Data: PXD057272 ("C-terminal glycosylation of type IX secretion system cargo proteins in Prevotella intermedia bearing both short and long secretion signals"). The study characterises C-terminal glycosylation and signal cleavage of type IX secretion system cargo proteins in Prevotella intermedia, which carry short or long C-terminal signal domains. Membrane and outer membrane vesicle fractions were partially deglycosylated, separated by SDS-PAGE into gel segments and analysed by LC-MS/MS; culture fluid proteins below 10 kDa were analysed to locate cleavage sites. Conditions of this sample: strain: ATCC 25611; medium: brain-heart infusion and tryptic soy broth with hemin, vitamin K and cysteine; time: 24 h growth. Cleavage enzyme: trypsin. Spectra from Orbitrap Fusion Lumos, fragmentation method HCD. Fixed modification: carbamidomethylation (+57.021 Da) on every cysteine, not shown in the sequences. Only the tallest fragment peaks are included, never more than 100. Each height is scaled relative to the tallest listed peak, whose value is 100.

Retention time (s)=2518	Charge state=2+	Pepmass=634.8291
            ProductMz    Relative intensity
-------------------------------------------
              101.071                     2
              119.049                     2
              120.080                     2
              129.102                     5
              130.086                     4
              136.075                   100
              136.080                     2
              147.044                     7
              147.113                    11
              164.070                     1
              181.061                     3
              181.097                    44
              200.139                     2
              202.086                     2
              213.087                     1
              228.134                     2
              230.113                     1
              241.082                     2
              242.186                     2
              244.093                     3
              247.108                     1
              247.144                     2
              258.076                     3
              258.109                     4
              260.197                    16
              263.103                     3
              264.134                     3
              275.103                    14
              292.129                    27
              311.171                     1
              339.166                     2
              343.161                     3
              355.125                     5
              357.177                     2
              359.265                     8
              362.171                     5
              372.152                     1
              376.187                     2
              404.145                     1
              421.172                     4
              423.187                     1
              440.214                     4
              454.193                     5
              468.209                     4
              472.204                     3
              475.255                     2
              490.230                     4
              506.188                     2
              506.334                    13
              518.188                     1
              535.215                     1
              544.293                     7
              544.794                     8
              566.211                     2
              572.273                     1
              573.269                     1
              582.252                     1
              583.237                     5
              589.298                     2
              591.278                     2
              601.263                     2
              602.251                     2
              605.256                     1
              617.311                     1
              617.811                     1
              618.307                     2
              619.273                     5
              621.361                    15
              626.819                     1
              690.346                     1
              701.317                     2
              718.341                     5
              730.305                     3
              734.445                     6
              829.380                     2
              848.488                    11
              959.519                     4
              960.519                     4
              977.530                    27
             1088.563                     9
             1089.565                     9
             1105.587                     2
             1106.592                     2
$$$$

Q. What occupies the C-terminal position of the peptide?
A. K, that is, lysine.

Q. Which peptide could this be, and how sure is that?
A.
1. YQENIDFVLK - secure, 99%

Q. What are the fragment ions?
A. y1 at 147.113, y2 at 260.197, y3 at 359.265, y4 at 506.334, y5 at 621.361, y6 at 734.445, y7 at 848.488, y8 at 977.530, y9 at 1105.587, b2 at 292.129, b3 at 421.172, b4 at 535.215, y1-H2O at 129.102, y1-NH3 at 130.086, y2-H2O at 242.186, y8-H2O at 959.519, y9-NH3 at 1088.563, y9-H2O^2+ at 544.293, b2-NH3 at 275.103, b3-NH3 at 404.145, b4-NH3 at 518.188, a2 at 264.134, internal-NI-CO at 200.139, internal-NI at 228.134, internal-QE-CO at 230.113, internal-EN at 244.093, internal-FV at 247.144, internal-QE at 258.109, internal-DF at 263.103, internal-ENI-H2O at 339.166, internal-NID at 343.161, internal-ENI at 357.177, internal-DFV at 362.171, internal-QEN at 372.152, internal-IDF at 376.187, internal-ENID at 472.204, internal-IDFV at 475.255, internal-NIDF at 490.230, immonium Q at 101.071, immonium F at 120.080, immonium Y at 136.075, y9-H2O^2+ M+1 at 544.794, y8-H2O M+1 at 960.519, y9-NH3 M+1 at 1089.565, y9 M+1 at 1106.592

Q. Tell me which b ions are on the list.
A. b2, b3 and b4.

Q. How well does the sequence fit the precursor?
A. The error is -0.9 ppm, given a calculated m/z of 634.8297.

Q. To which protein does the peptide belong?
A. Riboflavin synthase (CTM58_03595, A0A2M8TTI9), residues 18 to 27; it is shared, with other genes numbering 10.